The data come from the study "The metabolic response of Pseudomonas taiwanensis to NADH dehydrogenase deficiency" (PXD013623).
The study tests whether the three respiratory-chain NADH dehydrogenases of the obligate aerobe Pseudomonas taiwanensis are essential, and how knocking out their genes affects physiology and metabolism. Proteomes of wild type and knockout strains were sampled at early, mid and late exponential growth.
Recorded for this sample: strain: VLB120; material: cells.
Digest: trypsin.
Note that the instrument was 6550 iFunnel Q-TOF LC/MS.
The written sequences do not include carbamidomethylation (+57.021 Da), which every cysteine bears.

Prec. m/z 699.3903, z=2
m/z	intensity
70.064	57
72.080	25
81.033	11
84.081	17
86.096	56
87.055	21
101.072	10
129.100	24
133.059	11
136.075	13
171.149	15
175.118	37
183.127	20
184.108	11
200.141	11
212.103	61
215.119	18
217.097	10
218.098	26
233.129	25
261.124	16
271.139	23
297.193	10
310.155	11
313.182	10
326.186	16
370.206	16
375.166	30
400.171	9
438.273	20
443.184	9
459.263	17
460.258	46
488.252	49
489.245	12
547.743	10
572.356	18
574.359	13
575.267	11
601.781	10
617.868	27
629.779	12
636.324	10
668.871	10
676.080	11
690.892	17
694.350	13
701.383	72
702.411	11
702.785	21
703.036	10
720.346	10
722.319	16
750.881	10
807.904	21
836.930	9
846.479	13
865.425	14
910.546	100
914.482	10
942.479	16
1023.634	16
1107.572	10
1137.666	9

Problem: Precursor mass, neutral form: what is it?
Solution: The calculation (m/z − 1.00728) × 2 returns 1396.766 Da.

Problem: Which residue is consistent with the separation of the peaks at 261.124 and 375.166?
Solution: With a residue mass of 114.043, asparagine (N) matches the gap of 114.042.

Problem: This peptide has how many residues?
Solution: Residues: 13.

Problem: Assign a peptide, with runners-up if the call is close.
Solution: YPNLPIQIGGGIR [high, 99%]

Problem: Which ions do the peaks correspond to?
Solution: immonium P at 70.064 | immonium L/I at 86.096 | immonium N at 87.055 | immonium Q at 101.072 | immonium Y at 136.075 | y1 at 175.118 | a2 at 233.129 | b2 at 261.124 | b3 at 375.166 | internal-NLPI at 438.273 | y5 at 459.263 | a4 at 460.258 | b4 at 488.252 | y6 at 572.356 | y12++ at 617.868 | p-NH3++ at 690.892 | y9 at 910.546 | y10 at 1023.634 | y11 at 1137.666